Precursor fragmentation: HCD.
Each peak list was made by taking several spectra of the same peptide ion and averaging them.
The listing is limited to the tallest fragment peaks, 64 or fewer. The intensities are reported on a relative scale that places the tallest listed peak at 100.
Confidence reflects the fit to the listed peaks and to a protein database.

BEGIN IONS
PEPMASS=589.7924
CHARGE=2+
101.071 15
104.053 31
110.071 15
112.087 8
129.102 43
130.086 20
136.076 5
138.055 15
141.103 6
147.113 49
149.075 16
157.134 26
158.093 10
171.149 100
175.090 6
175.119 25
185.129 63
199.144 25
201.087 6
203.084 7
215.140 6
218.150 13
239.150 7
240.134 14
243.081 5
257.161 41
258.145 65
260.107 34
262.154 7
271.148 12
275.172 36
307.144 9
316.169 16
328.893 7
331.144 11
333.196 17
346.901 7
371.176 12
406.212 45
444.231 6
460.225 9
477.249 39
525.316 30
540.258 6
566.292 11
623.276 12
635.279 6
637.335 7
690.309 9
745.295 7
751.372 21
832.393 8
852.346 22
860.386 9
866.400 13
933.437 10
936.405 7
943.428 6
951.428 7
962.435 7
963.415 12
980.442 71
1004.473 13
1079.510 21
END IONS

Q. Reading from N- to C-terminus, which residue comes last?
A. Lysine, written K.

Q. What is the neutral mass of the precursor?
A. Multiplying (m/z − 1.00728) by 2 gives a neutral mass of 1177.570 Da.

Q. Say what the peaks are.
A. 101.07 -> immonium Q, 171.15 -> a2, 199.14 -> b2, 240.13 -> y2, 540.26 -> y10++, 566.29 -> y5, 637.34 -> y6, 751.37 -> y7, 866.40 -> y8, 962.44 -> y9-H2O, 963.42 -> y9-NH3, 980.44 -> y9, 1079.51 -> y10

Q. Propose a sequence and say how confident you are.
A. {"VVNDNAPQTAK + a sodium ion in place of a proton (+21.982 Da) (site open)": "99%"}

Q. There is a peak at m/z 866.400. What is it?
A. For m/z 866.400, the assignment is y8: the last 8 residues (DNAPQTAK), charge 1+.

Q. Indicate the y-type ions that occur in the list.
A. y2, y5, y6, y7, y8, y9 and y10.

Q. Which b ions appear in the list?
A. b2.